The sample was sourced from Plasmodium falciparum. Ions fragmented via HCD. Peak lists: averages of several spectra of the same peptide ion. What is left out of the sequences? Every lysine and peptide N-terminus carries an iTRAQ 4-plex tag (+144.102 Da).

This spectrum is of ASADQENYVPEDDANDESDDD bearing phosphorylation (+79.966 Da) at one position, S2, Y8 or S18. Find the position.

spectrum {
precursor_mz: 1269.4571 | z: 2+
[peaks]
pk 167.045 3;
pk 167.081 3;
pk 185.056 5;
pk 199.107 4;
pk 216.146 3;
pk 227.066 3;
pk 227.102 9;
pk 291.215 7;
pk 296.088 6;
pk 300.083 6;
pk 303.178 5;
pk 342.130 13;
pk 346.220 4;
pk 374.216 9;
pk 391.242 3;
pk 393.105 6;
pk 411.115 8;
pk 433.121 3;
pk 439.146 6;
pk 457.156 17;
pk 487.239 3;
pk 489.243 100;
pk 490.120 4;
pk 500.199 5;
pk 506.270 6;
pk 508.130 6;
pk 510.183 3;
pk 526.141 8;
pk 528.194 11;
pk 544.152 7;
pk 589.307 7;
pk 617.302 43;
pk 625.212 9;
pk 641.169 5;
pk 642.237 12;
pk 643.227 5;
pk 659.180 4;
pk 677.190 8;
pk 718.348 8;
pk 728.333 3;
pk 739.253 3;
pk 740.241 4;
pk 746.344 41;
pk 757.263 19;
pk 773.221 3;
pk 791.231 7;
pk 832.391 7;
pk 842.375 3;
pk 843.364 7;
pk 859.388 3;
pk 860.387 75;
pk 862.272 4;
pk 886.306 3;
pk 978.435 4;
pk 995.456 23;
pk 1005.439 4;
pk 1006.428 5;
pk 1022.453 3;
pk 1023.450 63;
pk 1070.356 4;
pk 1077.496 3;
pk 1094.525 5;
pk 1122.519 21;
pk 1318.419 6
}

Supporting ion data: b8 at 1023.450 and b9 at 1122.519. Fit: S18, not Y8. Putting the modification on S18 matches b4 at 489.243, b7 at 860.387 and b8 at 1023.450; putting it on S2 does not. The location is S18: ASADQENYVPEDDANDES[Phospho]DDD.

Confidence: 0.99
Peak labels:
| m/z | ion |
|---|---|
| 199.11 | internal PE-CO |
| 216.15 | b1 |
| 227.10 | internal PE |
| 303.18 | b2 |
| 342.13 | internal PED |
| 346.22 | a3 |
| 374.22 | b3 |
| 433.12 | y4-H3PO4 |
| 457.16 | internal PEDD |
| 489.24 | b4 |
| 528.19 | internal PEDDA |
| 589.31 | a5 |
| 617.30 | b5 |
| 642.24 | internal PEDDAN |
| 677.19 | y6-H3PO4 |
| 718.35 | a6 |
| 728.33 | b6-H2O |
| 746.34 | b6 |
| 791.23 | y7-H3PO4 |
| 832.39 | a7 |
| 842.38 | b7-H2O |
| 843.36 | b7-NH3 |
| 860.39 | b7 |
| 862.27 | y8-H3PO4 |
| 995.46 | a8 |
| 1005.44 | b8-H2O |
| 1006.43 | b8-NH3 |
| 1023.45 | b8 |
| 1094.53 | a9 |
| 1122.52 | b9 |
| 1318.42 | y12-H3PO4 |